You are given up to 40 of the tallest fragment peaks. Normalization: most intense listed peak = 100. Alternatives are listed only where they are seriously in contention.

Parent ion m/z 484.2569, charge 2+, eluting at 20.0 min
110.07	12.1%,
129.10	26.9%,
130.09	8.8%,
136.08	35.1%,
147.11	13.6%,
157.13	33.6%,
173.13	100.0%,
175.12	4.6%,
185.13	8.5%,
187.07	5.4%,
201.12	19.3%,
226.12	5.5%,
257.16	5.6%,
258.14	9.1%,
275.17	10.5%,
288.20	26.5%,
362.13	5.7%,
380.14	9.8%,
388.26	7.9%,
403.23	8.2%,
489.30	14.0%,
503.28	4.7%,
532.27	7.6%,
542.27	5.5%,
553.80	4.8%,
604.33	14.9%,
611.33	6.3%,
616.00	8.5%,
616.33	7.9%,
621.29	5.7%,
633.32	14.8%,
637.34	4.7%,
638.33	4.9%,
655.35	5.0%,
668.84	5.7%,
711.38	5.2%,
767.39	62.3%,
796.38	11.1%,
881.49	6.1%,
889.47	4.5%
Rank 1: SIYDTIQK
Match probability: 90%
Mods: none
Formula: C43H70N10O15
Matched intensity: 61%
Taxon: Akkermansia muciniphila
Measured neutral mass: 966.499 Da
Labelled peaks:
110.07	12.1% <unknown>,
129.10	26.9% <y1-H2O>,
130.09	8.8% <y1-NH3>,
136.08	35.1% <immonium Y>,
147.11	13.6% <y1>,
157.13	33.6% <unknown>,
173.13	100.0% <a2>,
175.12	4.6% <unknown>,
185.13	8.5% <unknown>,
187.07	5.4% <unknown>,
201.12	19.3% <b2>,
226.12	5.5% <unknown>,
257.16	5.6% <y2-H2O>,
258.14	9.1% <y2-NH3>,
275.17	10.5% <y2>,
288.20	26.5% <unknown>,
362.13	5.7% <int. YDT-H2O>,
380.14	9.8% <int. YDT>,
388.26	7.9% <y3>,
403.23	8.2% <unknown>,
489.30	14.0% <y4>,
503.28	4.7% <unknown>,
532.27	7.6% <unknown>,
542.27	5.5% <unknown>,
553.80	4.8% <unknown>,
604.33	14.9% <y5>,
611.33	6.3% <unknown>,
616.00	8.5% <unknown>,
616.33	7.9% <unknown>,
621.29	5.7% <unknown>,
633.32	14.8% <unknown>,
637.34	4.7% <unknown>,
638.33	4.9% <unknown>,
655.35	5.0% <unknown>,
668.84	5.7% <unknown>,
711.38	5.2% <unknown>,
767.39	62.3% <y6>,
796.38	11.1% <unknown>,
881.49	6.1% <unknown>,
889.47	4.5% <unknown>
Likely also present: NDGRVIYTEDLR/3 at m/z 484.25, with y1 175.12, y2 288.20, y3 403.23, y4 532.27, b5 542.27, y5 633.32, b6 655.35, y6 796.38

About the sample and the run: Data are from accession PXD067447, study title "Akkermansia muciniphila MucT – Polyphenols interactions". Taxon: Akkermansia muciniphila ATCC BAA-835. The sample: strain: MucT (ATCC BAA-835); material: cells; medium: basal medium; treatment: vehicle control; time: 21 h. Digestion enzyme: trypsin. The measurements used Orbitrap Exploris 480 as the mass spectrometer and HCD for fragmentation.